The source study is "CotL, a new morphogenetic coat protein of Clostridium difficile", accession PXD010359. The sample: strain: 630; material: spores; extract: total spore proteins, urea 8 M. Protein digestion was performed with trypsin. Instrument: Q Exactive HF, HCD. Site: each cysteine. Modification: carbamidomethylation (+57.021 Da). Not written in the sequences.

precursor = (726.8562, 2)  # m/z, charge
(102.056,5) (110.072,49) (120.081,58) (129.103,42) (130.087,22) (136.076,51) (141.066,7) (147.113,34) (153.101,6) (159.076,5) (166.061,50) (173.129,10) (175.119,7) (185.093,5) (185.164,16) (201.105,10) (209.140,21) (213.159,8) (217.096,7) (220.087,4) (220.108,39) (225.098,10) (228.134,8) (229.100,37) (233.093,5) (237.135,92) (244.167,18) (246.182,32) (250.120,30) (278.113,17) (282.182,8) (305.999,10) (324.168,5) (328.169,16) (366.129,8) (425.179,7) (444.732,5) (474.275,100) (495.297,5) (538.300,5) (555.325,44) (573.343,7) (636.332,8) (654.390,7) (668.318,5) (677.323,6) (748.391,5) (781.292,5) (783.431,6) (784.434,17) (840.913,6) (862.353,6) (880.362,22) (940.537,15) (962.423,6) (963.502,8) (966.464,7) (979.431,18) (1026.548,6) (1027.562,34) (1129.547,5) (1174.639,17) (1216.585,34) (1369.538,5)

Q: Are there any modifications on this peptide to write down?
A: No modifications to list.

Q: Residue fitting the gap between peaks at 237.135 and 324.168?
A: Spacing 87.033 -> serine (S), residue mass 87.032.

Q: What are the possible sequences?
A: VHSYDMFVPMVK, probability 99%

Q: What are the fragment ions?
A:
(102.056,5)[n/a] (110.072,49)[immonium H] (120.081,58)[immonium F] (129.103,42)[y1-H2O] (130.087,22)[y1-NH3] (136.076,51)[immonium Y] (141.066,7)[n/a] (147.113,34)[y1] (153.101,6)[n/a] (159.076,5)[n/a] (166.061,50)[n/a] (173.129,10)[n/a] (175.119,7)[n/a] (185.093,5)[n/a] (185.164,16)[n/a] (201.105,10)[internal PM-CO] (209.140,21)[a2] (213.159,8)[n/a] (217.096,7)[n/a] (220.087,4)[n/a] (220.108,39)[n/a] (225.098,10)[internal HS] (228.134,8)[n/a] (229.100,37)[internal PM] (233.093,5)[n/a] (237.135,92)[b2] (244.167,18)[n/a] (246.182,32)[y2] (250.120,30)[n/a] (278.113,17)[n/a] (282.182,8)[n/a] (305.999,10)[n/a] (324.168,5)[b3] (328.169,16)[internal VPM] (366.129,8)[internal SYD] (425.179,7)[n/a] (444.732,5)[n/a] (474.275,100)[y4] (495.297,5)[n/a] (538.300,5)[n/a] (555.325,44)[n/a] (573.343,7)[y5] (636.332,8)[n/a] (654.390,7)[n/a] (668.318,5)[y11-H2O 2+] (677.323,6)[y11 2+] (748.391,5)[n/a] (781.292,5)[n/a] (783.431,6)[n/a] (784.434,17)[n/a] (840.913,6)[n/a] (862.353,6)[b7-H2O] (880.362,22)[b7] (940.537,15)[n/a] (962.423,6)[n/a] (963.502,8)[n/a] (966.464,7)[n/a] (979.431,18)[b8] (1026.548,6)[n/a] (1027.562,34)[n/a] (1129.547,5)[y9] (1174.639,17)[n/a] (1216.585,34)[y10] (1369.538,5)[n/a]

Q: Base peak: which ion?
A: You are looking at y4 at m/z 474.275, which corresponds to the last 4 residues (PMVK), charge 1+.